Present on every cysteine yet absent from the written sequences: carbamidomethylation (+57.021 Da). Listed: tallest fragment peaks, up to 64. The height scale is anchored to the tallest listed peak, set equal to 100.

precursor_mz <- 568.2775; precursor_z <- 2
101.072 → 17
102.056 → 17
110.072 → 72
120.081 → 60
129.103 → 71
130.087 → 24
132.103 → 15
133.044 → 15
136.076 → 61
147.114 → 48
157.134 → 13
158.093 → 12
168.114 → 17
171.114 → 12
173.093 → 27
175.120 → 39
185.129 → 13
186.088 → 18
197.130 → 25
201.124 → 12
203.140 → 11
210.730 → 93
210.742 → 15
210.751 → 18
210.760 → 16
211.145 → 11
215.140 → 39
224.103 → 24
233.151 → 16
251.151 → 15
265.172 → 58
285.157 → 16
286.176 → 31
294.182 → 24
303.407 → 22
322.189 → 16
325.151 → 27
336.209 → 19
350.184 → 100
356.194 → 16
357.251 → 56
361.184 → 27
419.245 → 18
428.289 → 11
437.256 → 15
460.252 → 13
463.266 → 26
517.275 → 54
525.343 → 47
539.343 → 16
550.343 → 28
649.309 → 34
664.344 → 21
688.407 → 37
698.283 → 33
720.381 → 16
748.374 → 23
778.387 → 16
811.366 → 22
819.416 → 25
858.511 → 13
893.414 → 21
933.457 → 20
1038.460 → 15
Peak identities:
y1 175.120
y3 361.184
y4 460.252
y5 517.275
y6 664.344
y7 778.387
y8 893.414
y1-NH3 158.093
a1 102.056
a2 215.140
imm. F 120.081
Proposed sequence: ELDNFGVGER [99%]
Mods: none; Calculated mass: 1134.5306 Da; Error: +8.7 ppm; Matched intensity: 18%; Cleavages seen: 7 of 9; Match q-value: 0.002; Protein: RE74917p (tobi, Q9VBR6); Protein's organism: Drosophila melanogaster

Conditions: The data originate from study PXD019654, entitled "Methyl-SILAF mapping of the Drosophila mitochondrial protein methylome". The biological material was derived from Drosophila melanogaster. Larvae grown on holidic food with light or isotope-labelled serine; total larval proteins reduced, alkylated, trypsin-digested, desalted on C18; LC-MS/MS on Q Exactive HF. Digestion: trypsin. Fragmentation: HCD.